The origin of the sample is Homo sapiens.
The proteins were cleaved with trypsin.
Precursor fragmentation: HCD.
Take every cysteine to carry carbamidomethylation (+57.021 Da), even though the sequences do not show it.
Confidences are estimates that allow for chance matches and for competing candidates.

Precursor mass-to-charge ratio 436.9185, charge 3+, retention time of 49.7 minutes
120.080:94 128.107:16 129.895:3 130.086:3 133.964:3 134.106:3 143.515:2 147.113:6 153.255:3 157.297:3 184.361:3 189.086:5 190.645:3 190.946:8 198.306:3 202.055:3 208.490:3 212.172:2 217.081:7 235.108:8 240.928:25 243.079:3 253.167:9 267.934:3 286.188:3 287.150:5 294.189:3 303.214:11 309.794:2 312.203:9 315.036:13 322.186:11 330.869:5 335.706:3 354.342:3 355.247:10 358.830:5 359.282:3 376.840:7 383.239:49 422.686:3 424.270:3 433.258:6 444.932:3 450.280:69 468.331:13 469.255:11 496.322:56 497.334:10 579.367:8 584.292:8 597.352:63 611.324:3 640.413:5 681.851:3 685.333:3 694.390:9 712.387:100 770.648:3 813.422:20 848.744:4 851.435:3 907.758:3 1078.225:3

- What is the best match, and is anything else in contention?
  #1 (+42.01)-LRALTDFFRK: 0.99

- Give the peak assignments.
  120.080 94 F immonium
128.107 16 a1
129.895 3 unassigned
130.086 3 y1-NH3
133.964 3 unassigned
134.106 3 unassigned
143.515 2 unassigned
147.113 6 y1
153.255 3 unassigned
157.297 3 unassigned
184.361 3 unassigned
189.086 5 internal TD-CO
190.645 3 unassigned
190.946 8 unassigned
198.306 3 unassigned
202.055 3 unassigned
208.490 3 unassigned
212.172 2 unassigned
217.081 7 internal TD
235.108 8 unassigned
240.928 25 unassigned
243.079 3 unassigned
253.167 9 unassigned
267.934 3 unassigned
286.188 3 y2-NH3
287.150 5 unassigned
294.189 3 b2-H2O
303.214 11 y2
309.794 2 unassigned
312.203 9 b2
315.036 13 unassigned
322.186 11 unassigned
330.869 5 unassigned
335.706 3 unassigned
354.342 3 unassigned
355.247 10 a3
358.830 5 unassigned
359.282 3 unassigned
376.840 7 unassigned
383.239 49 b3
422.686 3 unassigned
424.270 3 unassigned
433.258 6 y3-NH3
444.932 3 unassigned
450.280 69 y3
468.331 13 a4
469.255 11 unassigned
496.322 56 b4
497.334 10 unassigned
579.367 8 b5-H2O
584.292 8 unassigned
597.352 63 y4
611.324 3 unassigned
640.413 5 unassigned
681.851 3 unassigned
685.333 3 unassigned
694.390 9 b6-H2O
712.387 100 b6
770.648 3 unassigned
813.422 20 y6
848.744 4 unassigned
851.435 3 unassigned
907.758 3 unassigned
1078.225 3 unassigned

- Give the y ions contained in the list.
  y1, y2, y3, y4 and y6.